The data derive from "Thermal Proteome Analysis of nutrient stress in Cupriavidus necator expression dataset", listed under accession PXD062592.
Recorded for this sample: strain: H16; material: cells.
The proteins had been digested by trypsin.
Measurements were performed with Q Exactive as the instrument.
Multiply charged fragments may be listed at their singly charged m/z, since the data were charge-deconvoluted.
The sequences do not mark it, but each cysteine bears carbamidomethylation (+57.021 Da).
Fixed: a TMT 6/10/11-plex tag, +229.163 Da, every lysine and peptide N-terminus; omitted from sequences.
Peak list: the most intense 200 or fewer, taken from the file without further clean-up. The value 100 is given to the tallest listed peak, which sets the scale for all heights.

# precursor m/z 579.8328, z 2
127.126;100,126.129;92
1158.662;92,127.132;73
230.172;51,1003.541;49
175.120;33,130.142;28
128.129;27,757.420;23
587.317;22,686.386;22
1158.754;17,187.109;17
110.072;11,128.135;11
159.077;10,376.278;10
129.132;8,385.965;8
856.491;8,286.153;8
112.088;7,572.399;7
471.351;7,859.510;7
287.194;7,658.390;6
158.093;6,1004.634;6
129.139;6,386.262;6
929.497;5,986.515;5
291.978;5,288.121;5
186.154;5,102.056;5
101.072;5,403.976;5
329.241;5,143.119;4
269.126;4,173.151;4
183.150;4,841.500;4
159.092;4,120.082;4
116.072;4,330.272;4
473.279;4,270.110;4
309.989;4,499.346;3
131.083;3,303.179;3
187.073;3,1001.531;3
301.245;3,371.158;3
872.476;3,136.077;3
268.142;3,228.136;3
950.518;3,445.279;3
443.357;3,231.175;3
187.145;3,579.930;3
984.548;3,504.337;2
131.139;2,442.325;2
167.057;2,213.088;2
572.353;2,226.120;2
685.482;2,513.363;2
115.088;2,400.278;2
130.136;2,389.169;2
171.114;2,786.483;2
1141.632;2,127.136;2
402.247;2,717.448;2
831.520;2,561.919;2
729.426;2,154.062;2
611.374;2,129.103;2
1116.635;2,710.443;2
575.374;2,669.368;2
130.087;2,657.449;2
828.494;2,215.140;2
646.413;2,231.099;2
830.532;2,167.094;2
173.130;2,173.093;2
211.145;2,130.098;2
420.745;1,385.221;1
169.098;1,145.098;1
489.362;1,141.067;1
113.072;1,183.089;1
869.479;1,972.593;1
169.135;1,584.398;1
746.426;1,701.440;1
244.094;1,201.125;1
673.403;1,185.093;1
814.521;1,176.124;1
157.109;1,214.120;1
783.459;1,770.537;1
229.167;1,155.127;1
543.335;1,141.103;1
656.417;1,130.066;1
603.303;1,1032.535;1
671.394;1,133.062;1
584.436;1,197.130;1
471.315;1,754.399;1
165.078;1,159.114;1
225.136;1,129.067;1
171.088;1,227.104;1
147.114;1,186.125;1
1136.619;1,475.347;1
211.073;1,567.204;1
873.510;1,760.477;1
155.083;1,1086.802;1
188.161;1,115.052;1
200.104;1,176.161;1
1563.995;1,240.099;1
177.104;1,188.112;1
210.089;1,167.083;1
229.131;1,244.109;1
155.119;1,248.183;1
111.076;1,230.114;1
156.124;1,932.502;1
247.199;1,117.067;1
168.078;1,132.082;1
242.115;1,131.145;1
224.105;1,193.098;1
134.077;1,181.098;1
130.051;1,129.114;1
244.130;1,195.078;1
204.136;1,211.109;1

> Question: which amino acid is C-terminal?
Arginine (R)

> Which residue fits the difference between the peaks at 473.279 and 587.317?
A difference of 114.038 is observed; it matches asparagine (N), residue mass 114.043.

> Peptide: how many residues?
The peptide is 8 residues long.

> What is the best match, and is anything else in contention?
GWNVAVQR (confidence 98%)

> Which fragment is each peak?
imm. Q = 101.072 | imm. R-NH3 = 112.088 | reporter = 126.129 | reporter = 127.126 | reporter = 127.132 | reporter = 127.136 | reporter = 128.129 | reporter = 128.135 | imm. R = 129.114 | reporter = 129.132 | reporter = 129.139 | reporter = 130.136 | reporter = 130.142 | reporter = 131.139 | reporter = 131.145 | y1-H2O = 157.109 | y1-NH3 = 158.093 | imm. W = 159.092 | y1 = 175.120 | y1 M+1 = 176.124 | intact tag = 230.172 | intact tag M+1 = 231.175 | y2-NH3 = 286.153 | b1 = 287.194 | y2 = 303.179 | y3-NH3 = 385.221 | y3 = 402.247 | a2 = 445.279 | b2 = 473.279 | y5 = 572.353 | b3 = 587.317 | a4 = 658.390 | b4 = 686.386 | a5 = 729.426 | b5 = 757.420 | a6 = 828.494 | b6 = 856.491 | y7 = 872.476 | b7 = 984.548 | prec = 1158.662